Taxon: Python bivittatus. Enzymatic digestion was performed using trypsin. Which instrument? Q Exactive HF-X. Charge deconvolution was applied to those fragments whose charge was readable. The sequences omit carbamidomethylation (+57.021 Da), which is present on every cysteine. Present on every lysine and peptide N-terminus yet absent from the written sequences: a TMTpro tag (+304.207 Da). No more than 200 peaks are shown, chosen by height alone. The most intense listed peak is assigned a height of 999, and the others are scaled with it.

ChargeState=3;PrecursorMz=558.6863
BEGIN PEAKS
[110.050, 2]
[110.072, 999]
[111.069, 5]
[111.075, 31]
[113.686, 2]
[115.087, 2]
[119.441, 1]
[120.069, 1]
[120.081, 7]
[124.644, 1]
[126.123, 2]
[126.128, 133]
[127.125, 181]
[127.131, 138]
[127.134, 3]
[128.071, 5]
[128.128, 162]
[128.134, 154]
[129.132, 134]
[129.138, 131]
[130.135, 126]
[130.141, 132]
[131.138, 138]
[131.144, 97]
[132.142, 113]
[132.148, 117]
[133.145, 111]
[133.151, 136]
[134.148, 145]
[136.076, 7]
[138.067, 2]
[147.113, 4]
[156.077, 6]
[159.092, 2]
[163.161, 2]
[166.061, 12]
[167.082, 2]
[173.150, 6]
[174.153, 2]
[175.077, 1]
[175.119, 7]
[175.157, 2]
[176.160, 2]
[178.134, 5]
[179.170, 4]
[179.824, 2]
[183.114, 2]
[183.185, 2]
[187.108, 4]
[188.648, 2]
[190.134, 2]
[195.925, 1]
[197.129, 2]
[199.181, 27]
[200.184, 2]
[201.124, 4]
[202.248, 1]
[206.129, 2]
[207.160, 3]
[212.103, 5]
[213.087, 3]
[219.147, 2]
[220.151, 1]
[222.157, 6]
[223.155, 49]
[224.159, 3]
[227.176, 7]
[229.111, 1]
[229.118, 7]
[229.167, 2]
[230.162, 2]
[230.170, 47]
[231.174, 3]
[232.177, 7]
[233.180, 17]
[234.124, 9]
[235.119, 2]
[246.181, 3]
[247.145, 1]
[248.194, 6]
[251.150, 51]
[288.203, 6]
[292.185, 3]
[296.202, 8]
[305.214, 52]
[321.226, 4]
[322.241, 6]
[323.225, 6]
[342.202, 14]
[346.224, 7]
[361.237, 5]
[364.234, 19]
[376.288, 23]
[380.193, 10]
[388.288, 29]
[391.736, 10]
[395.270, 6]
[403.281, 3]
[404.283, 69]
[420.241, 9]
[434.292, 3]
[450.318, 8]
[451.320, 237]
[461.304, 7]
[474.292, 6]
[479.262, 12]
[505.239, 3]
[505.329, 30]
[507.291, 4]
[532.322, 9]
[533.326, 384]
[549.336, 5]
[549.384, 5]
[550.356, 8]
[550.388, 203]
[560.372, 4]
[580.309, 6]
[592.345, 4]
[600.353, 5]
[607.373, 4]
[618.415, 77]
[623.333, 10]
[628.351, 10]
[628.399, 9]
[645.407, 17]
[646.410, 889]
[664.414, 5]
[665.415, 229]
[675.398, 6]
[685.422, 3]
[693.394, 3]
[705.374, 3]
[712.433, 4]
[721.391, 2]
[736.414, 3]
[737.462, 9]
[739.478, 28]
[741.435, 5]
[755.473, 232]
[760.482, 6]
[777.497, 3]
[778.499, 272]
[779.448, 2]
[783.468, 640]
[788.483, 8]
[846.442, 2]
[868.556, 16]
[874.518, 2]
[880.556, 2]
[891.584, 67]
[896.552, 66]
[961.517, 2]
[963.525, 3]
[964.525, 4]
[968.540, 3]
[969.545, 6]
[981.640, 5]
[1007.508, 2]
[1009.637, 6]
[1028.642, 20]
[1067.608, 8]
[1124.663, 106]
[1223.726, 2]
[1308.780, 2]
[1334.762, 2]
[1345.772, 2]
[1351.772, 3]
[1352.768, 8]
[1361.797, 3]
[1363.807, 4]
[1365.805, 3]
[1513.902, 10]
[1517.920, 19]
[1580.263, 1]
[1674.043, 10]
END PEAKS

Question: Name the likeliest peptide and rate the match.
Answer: {"VELHILDVK": "near certain, 99%"}

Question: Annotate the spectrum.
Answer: 451.320 y(1)+, 550.388 y(2)+, 665.415 y(3)+, 778.499 y(4)+, 891.584 y(5)+, 1028.642 y(6)+, 404.283 b(1)+, 533.326 b(2)+, 646.410 b(3)+, 783.468 b(4)+, 896.552 b(5)+, 1009.637 b(6)+, 1124.663 b(7)+, 1223.726 b(8)+, 434.292 y(1)-NH3+, 760.482 y(4)-H2O+, 628.399 b(3)-H2O+, 376.288 a(1)+, 618.415 a(3)+, 755.473 a(4)+, 868.556 a(5)+, 981.640 a(6)+, 1674.043 precursor+, 199.181 int IL-CO, 201.124 int LD-CO, 223.155 int LH-CO, 227.176 int IL, 229.118 int LD, 251.150 int LH, 342.202 int ILD, 364.234 int LHI, 380.193 int ELH, 479.262 int HILD, 110.072 H immonium, 305.214 intact tag, 126.123 tag reporter, 126.128 tag reporter, 127.125 tag reporter, 127.131 tag reporter, 127.134 tag reporter, 128.128 tag reporter, 128.134 tag reporter, 129.132 tag reporter, 129.138 tag reporter, 130.135 tag reporter, 130.141 tag reporter, 131.138 tag reporter, 131.144 tag reporter, 132.142 tag reporter, 132.148 tag reporter, 133.145 tag reporter, 133.151 tag reporter, 134.148 tag reporter, 111.075 H immonium iso1, 200.184 int IL-CO iso1, 224.159 int LH-CO iso1

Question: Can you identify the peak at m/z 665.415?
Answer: m/z 665.415 is y(3)+: the last 3 residues (DVK), charge 1+.